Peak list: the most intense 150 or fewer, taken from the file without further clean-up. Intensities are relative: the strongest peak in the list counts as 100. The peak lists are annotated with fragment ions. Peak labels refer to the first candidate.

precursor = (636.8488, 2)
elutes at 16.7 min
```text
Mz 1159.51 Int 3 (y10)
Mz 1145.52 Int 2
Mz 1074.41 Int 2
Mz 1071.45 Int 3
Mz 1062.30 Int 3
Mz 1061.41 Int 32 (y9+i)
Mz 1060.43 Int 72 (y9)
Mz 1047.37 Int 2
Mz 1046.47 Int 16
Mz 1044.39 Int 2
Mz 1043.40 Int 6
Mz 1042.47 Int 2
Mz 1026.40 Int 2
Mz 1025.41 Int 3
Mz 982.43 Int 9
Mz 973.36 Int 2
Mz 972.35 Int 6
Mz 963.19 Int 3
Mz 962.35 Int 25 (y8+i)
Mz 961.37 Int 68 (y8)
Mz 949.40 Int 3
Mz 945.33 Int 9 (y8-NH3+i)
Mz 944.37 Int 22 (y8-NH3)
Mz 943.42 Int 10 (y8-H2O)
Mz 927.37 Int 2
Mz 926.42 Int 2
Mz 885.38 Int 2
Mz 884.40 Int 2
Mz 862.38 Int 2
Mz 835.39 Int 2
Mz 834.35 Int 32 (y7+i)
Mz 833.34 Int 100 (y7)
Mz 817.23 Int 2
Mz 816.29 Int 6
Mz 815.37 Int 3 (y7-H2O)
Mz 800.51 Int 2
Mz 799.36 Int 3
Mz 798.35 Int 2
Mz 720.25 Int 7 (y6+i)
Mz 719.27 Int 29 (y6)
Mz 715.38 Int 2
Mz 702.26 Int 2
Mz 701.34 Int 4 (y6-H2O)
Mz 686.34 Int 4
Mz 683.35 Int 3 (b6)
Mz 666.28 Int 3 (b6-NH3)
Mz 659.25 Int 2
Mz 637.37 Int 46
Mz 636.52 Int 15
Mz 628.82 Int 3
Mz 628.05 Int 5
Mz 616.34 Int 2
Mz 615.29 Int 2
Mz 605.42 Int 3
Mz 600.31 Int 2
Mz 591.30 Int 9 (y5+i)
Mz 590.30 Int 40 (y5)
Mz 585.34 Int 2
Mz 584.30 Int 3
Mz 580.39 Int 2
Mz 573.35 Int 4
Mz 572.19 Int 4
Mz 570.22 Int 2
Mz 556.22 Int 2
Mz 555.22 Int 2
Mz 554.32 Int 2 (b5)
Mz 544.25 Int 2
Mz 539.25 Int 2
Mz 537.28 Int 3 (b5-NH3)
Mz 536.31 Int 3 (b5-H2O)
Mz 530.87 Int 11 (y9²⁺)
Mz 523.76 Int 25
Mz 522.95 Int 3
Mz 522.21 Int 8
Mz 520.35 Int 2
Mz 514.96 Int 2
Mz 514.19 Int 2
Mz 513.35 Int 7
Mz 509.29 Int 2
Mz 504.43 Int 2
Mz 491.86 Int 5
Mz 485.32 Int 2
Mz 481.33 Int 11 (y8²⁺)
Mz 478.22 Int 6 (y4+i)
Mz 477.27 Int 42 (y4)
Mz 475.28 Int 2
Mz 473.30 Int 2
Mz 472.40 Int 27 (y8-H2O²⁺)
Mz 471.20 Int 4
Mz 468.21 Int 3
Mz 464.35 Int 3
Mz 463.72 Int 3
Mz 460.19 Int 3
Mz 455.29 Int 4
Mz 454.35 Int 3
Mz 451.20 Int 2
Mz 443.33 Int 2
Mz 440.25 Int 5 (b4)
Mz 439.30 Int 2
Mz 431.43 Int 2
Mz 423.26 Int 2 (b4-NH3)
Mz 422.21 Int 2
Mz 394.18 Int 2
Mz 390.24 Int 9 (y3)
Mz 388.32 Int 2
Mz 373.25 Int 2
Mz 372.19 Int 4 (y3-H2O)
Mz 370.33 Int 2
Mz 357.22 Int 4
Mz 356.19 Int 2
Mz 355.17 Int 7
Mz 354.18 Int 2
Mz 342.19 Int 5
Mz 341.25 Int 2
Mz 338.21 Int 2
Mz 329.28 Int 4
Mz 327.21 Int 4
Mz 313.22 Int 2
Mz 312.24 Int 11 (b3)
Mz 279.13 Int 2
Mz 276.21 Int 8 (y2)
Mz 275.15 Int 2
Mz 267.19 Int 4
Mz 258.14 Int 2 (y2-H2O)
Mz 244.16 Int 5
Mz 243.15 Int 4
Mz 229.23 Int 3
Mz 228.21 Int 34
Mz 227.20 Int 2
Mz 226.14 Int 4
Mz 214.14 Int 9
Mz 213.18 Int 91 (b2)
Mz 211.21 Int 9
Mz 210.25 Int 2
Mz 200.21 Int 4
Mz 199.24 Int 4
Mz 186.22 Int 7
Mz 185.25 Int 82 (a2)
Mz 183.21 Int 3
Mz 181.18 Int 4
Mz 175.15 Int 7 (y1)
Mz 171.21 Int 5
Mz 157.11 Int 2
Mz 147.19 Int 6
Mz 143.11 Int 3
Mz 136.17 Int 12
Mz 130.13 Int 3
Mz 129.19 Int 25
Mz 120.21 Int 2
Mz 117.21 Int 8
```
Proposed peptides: {"LVVQNELSNTR": "firm"}
PTMs: none | Chemical formula: C53H93N17O19 | Theoretical neutral mass: 1271.6834 Da | Share of listed intensity explained: 61% | Bond coverage: 10 of 10 | Residues whose order the peaks leave open: none

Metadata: Species listed for the study: Drosophila melanogaster and Homo sapiens. Proteins were proteolysed with trypsin. The experiment used Orbitrap Fusion as its mass spectrometer. Expect fragment mass errors of up to 0.5 m/z.